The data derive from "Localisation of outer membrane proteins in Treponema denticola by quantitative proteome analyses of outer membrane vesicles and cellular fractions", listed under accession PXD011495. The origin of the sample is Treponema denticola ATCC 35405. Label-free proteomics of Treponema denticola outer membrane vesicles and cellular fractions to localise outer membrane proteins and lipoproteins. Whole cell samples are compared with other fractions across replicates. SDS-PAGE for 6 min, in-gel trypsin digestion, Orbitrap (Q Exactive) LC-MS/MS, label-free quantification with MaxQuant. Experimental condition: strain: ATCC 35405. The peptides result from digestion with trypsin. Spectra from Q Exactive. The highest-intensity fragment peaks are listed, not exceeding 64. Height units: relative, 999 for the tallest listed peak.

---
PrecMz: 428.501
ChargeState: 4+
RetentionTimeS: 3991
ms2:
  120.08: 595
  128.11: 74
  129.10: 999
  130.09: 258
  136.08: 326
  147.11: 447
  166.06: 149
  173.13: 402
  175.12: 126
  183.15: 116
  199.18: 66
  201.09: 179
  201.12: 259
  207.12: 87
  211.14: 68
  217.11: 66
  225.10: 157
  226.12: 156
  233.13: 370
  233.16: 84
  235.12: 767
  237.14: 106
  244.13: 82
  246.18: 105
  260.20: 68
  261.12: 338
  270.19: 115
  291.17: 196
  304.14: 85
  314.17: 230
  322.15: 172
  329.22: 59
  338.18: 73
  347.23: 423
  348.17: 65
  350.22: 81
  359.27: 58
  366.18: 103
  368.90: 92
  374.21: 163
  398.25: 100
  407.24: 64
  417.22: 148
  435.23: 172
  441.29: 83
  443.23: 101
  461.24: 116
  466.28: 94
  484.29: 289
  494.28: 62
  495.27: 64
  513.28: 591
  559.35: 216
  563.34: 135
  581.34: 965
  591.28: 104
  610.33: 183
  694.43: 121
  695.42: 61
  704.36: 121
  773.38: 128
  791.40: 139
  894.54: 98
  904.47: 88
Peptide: LSDKPYLSLLPHSLK [near certain, 99%]
PTMs: none | Chemical formula: C80H131N19O22 | Theoretical neutral mass: 1709.9716 Da | Share of listed intensity explained: 48% | Cleavages seen: 10 of 14 | Measured neutral mass: 1709.975 Da | Order taken from the database: L1-S2, D3-Y6
Peak identities: {"y1-H2O": 129.10, "y1-NH3": 130.09, "Imm-Y": 136.08, "y1": 147.11, "a2": 173.13, "b2": 201.12, "y2": 260.20, "y5^2": 291.17, "internal PHS-H2O": 304.14, "internal PHS": 322.15, "y3-H2O": 329.22, "internal HSL": 338.18, "y3": 347.23, "internal PYL": 374.21, "internal LPHS": 435.23, "internal PYLS": 461.24, "y4-H2O": 466.28, "y4": 484.29, "y5": 581.34, "y6": 694.43, "b6": 704.36, "y8": 894.54, "b8": 904.47}